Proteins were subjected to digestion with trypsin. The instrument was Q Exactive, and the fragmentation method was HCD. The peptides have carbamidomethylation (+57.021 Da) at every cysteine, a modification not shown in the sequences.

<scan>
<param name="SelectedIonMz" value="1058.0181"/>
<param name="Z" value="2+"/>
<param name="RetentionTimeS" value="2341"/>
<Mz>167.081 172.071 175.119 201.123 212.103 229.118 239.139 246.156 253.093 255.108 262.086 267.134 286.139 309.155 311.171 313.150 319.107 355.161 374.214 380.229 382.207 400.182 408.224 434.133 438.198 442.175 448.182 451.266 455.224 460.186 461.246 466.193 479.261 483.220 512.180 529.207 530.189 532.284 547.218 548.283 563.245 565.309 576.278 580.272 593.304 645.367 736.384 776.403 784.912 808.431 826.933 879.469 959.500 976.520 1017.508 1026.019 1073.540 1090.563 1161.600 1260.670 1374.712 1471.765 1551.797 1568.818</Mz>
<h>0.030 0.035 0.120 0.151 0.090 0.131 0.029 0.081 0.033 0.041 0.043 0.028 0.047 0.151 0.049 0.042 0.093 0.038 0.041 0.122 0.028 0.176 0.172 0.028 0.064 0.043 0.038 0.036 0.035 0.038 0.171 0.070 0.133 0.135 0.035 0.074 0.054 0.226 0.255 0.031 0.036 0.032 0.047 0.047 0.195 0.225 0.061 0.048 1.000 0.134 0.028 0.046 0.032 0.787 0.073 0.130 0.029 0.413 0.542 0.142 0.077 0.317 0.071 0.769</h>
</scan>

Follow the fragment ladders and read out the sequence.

Precursor m/z 1058.0181 at 2+ works out to 2114.022 Da neutral mass.

Reading from the C-terminal end, the y series starts at water plus a proton (19.018):
y1 175.119: +156.101 = R
y2 246.156: +71.037 = A
y3 374.214: +128.058 = Q
y4 461.246: +87.032 = S
y5 532.284: +71.038 = A
y6 645.367: +113.083 = L/I
y7 808.431: +163.064 = Y
y8 879.469: +71.038 = A
y9 976.520: +97.051 = P
y10 1090.563: +114.043 = N
y11 1161.600: +71.037 = A
y12 1260.670: +99.070 = V
y13 1374.712: +114.042 = N
y14 1471.765: +97.053 = P
y15 1568.818: +97.053 = P
From the last y ion to the intact peptide (MH+): 546.21 = a gap that this step does not resolve

b series from the N-terminal end, starting value H+ (1.007):
b2 229.118: +228.111 = a gap (could be D + L/I, or E + V, or M + P, in either order)
b3 286.139: +57.021 = G
b4 400.182: +114.043 = N
b5 547.218: +147.036 = M(+15.99)

What the steps support is (228.111 Da)GNM(+15.99)PPNVANPAYLASQAR; they leave the rest open. Leu and Ile weigh the same, so both are written L.

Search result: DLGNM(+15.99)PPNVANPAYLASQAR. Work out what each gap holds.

228.111 = DL (calculated 228.111)
Calculated mass 2114.021 Da; observed 2114.022 Da.

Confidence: 99%
Assignments: [(175.119, "y1"), (246.156, "y2"), (374.214, "y3"), (461.246, "y4"), (532.284, "y5"), (645.367, "y6"), (808.431, "y7"), (879.469, "y8"), (976.520, "y9"), (1090.563, "y10"), (1161.600, "y11"), (1260.670, "y12"), (1374.712, "y13"), (1471.765, "y14"), (736.384, "y14++"), (1568.818, "y15"), (784.912, "y15++"), (229.118, "b2"), (286.139, "b3"), (400.182, "b4"), (547.218, "b5"), (959.500, "y9-NH3"), (1073.540, "y10-NH3"), (1551.797, "y15-NH3"), (776.403, "y15-NH3++"), (483.220, "b5-CH4SO"), (529.207, "b5-H2O"), (530.189, "b5-NH3"), (580.272, "b6-CH4SO"), (201.123, "a2"), (1026.019, "prec-CH4SO++"), (172.071, "internal GN"), (212.103, "internal PN"), (262.086, "internal NM(+15.99)"), (309.155, "internal PPN"), (311.171, "internal PNV"), (319.107, "internal GNM(+15.99)"), (382.207, "internal PNVA"), (408.224, "internal PPNV"), (479.261, "internal PPNVA"), (593.304, "internal PPNVAN")]